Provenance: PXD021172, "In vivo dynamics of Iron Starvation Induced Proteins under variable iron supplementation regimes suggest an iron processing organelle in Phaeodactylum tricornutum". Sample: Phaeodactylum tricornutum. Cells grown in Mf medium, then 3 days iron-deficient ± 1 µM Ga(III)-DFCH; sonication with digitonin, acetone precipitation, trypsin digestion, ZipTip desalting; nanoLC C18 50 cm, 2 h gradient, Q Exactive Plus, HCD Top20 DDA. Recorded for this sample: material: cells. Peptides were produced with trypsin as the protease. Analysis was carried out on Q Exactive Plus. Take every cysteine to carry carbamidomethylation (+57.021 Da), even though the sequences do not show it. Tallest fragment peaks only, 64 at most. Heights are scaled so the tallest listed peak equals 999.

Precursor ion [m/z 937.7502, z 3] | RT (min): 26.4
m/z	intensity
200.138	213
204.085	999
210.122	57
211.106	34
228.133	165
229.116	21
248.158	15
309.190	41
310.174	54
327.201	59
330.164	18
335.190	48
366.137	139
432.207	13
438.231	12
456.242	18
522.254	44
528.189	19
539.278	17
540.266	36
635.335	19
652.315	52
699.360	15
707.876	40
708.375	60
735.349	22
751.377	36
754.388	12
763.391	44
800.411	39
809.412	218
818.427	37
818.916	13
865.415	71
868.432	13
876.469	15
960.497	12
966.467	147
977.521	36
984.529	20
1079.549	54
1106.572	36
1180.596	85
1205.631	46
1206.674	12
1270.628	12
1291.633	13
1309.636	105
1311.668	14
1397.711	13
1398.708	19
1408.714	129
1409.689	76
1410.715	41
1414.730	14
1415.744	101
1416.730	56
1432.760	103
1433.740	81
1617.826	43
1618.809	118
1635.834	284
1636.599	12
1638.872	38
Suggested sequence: QVVETLTNVN[+1378.4757]STK
Reliability: 90%
Modified residues: an N-glycan of composition HexNAc2Hex6 on N10 | Chemical formula: C112H191N19O63 | Calculated monoisotopic mass: 2810.2326 Da | Intensity explained: 59% | Protein match: Uncharacterized protein (PTTT1_LOCUS30580, A0A8J9X5B4) | Position in protein: 104-116 | Residues whose order the peaks leave open: Q1-V2, T7-V9, T12-K13
What each peak is: 204.085 -> HexNAc; 1635.834 -> Y1; 200.138 -> a2; 228.133 -> b2; 366.137 -> HexHexNAc; 1432.760 -> Y0; 327.201 -> b3; 210.122 -> b2-18; 310.174 -> b3-17; 335.190 -> y3; 1205.631 -> y11; 763.391 -> y7; 309.190 -> b3-18; 818.427 -> Y1(2+); 1106.572 -> y10; 540.266 -> b5-17; 977.521 -> y9; 211.106 -> b2-17; 229.116 -> internal-VE; 984.529 -> b9; 528.189 -> Hex2HexNAc; 456.242 -> b4; 330.164 -> internal-VET; 539.278 -> b5-18; 876.469 -> y8; 248.158 -> y2; 432.207 -> y4-17; 868.432 -> b8-17; 754.388 -> b7-17; 960.497 -> y9-17; 438.231 -> b4-18